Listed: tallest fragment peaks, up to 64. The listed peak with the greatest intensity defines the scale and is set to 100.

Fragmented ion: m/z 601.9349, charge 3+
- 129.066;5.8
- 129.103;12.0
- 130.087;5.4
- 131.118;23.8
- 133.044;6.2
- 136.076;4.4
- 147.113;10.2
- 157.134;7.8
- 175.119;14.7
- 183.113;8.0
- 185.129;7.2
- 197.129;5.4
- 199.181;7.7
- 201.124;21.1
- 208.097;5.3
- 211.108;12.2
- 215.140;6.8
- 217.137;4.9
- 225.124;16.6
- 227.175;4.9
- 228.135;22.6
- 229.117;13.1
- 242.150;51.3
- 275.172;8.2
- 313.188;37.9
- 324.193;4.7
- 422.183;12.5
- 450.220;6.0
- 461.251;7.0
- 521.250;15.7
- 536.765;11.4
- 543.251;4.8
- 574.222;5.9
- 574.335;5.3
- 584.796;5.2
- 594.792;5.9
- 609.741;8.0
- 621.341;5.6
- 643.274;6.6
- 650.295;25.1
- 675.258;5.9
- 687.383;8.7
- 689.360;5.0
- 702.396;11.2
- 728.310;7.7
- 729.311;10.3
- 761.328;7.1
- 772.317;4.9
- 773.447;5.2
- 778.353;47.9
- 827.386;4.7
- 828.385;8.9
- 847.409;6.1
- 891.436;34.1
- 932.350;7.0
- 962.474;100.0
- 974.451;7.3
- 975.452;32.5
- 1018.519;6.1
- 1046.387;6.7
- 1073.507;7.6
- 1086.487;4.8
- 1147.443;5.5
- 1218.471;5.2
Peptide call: EVIIMATNC(+57.02)ENC(+57.02)GHR - very high
PTMs: carbamidomethylation on C9 and carbamidomethylation on C12; Molecular formula: C71H118N24O25S3; Organism: Homo sapiens; Observed mass: 1802.783 Da; Stretches of unproven order: E1-V2, N11-H14
Fragment ions: 201.124 a2, 175.119 y1, 229.117 b2, 211.108 b2-H2O, 609.741 y10^2, 932.350 y7, 1046.387 y8, 643.274 y5, 133.044 C(cam) immonium, 675.258 y11^2, 574.222 y9^2, 1147.443 y9, 1218.471 y10, 772.317 y6, 324.193 b3-H2O
Further peaks fit a co-eluting peptide: LQALQEVC(+57.02)SR [z=2] - 242.150 b2, 313.188 b3, 422.183 y3, 521.250 y4, 650.295 y5, 778.353 y6, 891.436 y7, 962.474 y8

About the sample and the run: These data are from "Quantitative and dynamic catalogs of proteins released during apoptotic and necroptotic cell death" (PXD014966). The analysed material came from Homo sapiens. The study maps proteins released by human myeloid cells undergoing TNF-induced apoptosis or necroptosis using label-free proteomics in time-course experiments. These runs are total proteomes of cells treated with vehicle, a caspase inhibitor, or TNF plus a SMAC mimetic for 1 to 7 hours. Conditions of this sample: time: 3 h; method: label-free. Protease for the digest: trypsin. The experiment used HCD for fragmentation.